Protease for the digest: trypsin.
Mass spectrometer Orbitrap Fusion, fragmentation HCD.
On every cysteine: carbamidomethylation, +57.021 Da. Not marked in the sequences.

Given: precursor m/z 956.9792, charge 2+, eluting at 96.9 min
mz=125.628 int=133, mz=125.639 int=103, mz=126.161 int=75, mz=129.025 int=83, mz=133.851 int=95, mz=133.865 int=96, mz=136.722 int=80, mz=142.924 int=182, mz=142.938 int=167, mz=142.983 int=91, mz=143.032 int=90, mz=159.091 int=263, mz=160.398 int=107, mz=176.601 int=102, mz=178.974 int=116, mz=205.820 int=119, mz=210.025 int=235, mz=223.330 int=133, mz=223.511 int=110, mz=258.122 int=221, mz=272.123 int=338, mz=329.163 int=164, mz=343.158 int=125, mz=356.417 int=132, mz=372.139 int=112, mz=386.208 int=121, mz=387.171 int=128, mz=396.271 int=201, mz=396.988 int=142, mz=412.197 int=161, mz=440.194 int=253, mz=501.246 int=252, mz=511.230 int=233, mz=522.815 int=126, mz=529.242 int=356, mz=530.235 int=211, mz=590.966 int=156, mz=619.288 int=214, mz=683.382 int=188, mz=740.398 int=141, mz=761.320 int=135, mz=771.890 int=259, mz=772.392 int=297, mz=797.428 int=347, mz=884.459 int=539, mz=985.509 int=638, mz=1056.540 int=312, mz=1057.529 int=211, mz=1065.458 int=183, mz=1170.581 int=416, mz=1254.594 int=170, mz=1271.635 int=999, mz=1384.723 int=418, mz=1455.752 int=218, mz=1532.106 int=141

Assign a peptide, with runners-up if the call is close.
EAAWAITNATSGGSAEQIK[Label:13C(6)15N(2)]
Conf.: 0.99

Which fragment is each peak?
1271.635: y_13 | 985.509: y_10 | 884.459: y_9 | 1384.723: y_14 | 1170.581: y_12 | 529.242: b_5 | 797.428: y_8 | 272.123: b_3 | 1056.540: y_11 | 159.091: imm(W) | 440.194: b_4-H2O | 501.246: a_5 | 511.230: b_5-H2O | 258.122: int(AW) | 1455.752: y_15 | 396.271: y_3 | 683.382: y_6 | 1254.594: y_13-NH3 | 329.163: int(AAW) | 740.398: y_7

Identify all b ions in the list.
b3 and b5.

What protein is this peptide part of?
Importin subunit alpha-5 (KPNA1, P52294), residues 399 to 417.

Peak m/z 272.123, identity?
Ion: b_3. m/z: 272.123. Corresponds to the first 3 residues (EAA), charge 1+.

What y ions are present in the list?
y3, y6, y7, y8, y9, y10, y11, y12, y13, y14 and y15.